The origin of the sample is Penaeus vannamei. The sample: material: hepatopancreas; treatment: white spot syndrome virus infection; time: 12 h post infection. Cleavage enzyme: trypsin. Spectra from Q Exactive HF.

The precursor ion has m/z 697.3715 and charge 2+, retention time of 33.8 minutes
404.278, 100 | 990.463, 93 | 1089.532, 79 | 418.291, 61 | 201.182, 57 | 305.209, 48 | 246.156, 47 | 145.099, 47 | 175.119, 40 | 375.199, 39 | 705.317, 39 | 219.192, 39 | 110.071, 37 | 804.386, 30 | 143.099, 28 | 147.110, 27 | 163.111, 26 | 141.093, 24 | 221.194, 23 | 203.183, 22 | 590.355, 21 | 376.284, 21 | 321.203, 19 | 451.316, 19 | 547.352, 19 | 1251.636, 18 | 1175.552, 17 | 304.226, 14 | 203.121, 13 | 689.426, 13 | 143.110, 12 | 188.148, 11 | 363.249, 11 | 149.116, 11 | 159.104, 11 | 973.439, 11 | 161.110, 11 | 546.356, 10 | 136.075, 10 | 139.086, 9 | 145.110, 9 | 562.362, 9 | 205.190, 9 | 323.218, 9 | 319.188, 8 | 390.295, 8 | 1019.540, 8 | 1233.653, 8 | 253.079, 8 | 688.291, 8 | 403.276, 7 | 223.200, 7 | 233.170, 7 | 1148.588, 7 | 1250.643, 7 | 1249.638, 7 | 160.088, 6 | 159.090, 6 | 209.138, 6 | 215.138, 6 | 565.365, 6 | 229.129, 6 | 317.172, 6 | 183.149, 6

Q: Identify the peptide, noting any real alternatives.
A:
  [iTRAQ8plex]-VWVGASDEAR	secure

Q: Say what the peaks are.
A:
| m/z | ion |
|---|---|
| 159.090 | imm(W) |
| 175.119 | y1 |
| 229.129 | y2-NH3 |
| 246.156 | y2 |
| 375.199 | y3 |
| 376.284 | a1 |
| 404.278 | b1 |
| 562.362 | a2 |
| 590.355 | b2 |
| 688.291 | y7-NH3 |
| 689.426 | b3 |
| 705.317 | y7 |
| 804.386 | y8 |
| 973.439 | y9-NH3 |
| 990.463 | y9 |
| 1019.540 | b7 |
| 1148.588 | b8 |

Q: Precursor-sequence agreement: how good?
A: Using the theoretical m/z of 697.3725, one obtains an error of -1.4 ppm.